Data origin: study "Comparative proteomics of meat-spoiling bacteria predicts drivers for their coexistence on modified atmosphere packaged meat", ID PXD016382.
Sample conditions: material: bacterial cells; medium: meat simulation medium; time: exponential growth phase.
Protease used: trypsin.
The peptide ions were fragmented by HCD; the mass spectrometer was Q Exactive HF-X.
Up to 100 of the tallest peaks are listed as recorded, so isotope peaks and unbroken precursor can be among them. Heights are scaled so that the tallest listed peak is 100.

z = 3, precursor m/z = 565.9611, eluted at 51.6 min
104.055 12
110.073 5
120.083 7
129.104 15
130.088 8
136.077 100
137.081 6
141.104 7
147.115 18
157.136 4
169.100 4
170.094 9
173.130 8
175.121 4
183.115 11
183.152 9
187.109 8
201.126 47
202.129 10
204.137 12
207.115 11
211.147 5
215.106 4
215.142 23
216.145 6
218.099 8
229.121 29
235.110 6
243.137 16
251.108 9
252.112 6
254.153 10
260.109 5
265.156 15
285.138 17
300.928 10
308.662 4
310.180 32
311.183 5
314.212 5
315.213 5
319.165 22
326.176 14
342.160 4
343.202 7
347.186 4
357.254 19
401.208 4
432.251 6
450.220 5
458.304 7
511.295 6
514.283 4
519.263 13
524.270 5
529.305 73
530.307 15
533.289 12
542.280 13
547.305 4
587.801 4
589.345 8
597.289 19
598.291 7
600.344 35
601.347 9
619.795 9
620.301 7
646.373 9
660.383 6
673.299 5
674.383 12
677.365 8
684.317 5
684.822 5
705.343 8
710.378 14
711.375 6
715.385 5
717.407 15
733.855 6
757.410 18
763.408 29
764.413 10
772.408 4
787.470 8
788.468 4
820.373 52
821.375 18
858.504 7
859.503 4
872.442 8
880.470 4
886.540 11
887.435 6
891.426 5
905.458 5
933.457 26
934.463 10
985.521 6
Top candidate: FHGSLYDIYAPIDGK
Confidence: high, 99%
Alternatives: none close
PTMs: none
Explained intensity: 60%
Bond coverage: 12 of 14
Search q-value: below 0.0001
Source protein: protein acetyllysine N-acetyltransferase (KII88_02725, A0AB35FYM8)
Protein positions: 119-133
Residues the ladder does not order: F1-H2, S4-L5
Ions assigned:
- 110.073: imm H
- 120.083: imm F
- 129.104: y1-H2O
- 130.088: y1-NH3
- 136.077: imm Y
- 137.081: imm Y iso1
- 141.104: int. AP-CO
- 147.115: y1
- 169.100: int. AP
- 173.130: int. SL-CO
- 183.115: int. SL-H2O
- 183.152: int. PI-CO
- 187.109: y2-NH3
- 201.126: int. SL
- 202.129: int. SL iso1
- 204.137: y2
- 207.115: int. YA-CO
- 211.147: int. PI
- 229.121: int. DI
- 235.110: int. YA
- 265.156: y5++
- 285.138: b2
- 319.165: y3
- 326.176: int. PID
- 342.160: b3
- 432.251: y4
- 511.295: y5-H2O
- 514.283: a5
- 524.270: b5-H2O
- 529.305: y5
- 530.307: y5 iso1
- 542.280: b5
- 600.344: y6
- 601.347: y6 iso1
- 705.343: b6
- 763.408: y7
- 764.413: y7 iso1
- 820.373: b7
- 821.375: b7 iso1
- 905.458: a8
- 933.457: b8
- 934.463: b8 iso1
Probably co-isolated: GTLAIGEELVK (2+), giving b4 343.202, y6 674.383, y7 787.470, y8 858.504